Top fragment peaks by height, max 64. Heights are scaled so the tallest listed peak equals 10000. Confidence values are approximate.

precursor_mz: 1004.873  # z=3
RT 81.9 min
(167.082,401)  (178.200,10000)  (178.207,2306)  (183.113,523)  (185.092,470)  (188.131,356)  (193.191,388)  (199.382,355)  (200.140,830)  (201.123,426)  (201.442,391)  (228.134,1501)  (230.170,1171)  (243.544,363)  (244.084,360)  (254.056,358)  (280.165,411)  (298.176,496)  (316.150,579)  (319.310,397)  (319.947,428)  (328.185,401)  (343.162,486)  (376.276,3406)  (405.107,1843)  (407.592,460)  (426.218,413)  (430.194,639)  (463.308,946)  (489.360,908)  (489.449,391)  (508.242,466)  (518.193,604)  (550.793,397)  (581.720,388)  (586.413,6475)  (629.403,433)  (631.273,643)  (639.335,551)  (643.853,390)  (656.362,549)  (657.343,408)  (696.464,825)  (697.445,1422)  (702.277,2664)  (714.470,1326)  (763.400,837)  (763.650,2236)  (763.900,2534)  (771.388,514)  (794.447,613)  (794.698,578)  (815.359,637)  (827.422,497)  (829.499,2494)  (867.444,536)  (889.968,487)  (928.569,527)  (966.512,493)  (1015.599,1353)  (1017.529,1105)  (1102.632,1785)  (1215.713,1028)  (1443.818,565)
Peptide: NLSDLIDLVPSLC(cam)EDLLSSVDQPLK(tmt)
Estimated confidence: high
Close rivals: n/a
Calculated mass: 3011.5940 Da | Order taken from the database: N1-L2, S3-D4, L8-E14, D15-L16
Labelled peaks:
mz,ion
586.413,y3
376.276,y1
702.277,PSLC(cam)ED internal
829.499,y5
405.107,C(cam)ED internal
1102.632,y8
228.134,b2
697.445,y4-NH3
1015.599,y7
714.470,y4
230.170,tag ion
1215.713,y9
489.360,y2
200.140,a2
696.464,y4-H2O
430.194,b4
518.193,LC(cam)ED internal
316.150,LSD internal
1443.818,y11
639.335,b6-NH3
656.362,b6
867.444,b8-NH3
928.569,y6
771.388,b7
298.176,PSL internal
966.512,b9-NH3
343.162,VDQ internal
280.165,PSL-H2O internal
328.185,DLV internal

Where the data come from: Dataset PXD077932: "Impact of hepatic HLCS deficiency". Sample: Mus musculus. Protein digestion was performed with trypsin. The instrument in this experiment was Orbitrap Fusion Lumos; ions were fragmented by HCD.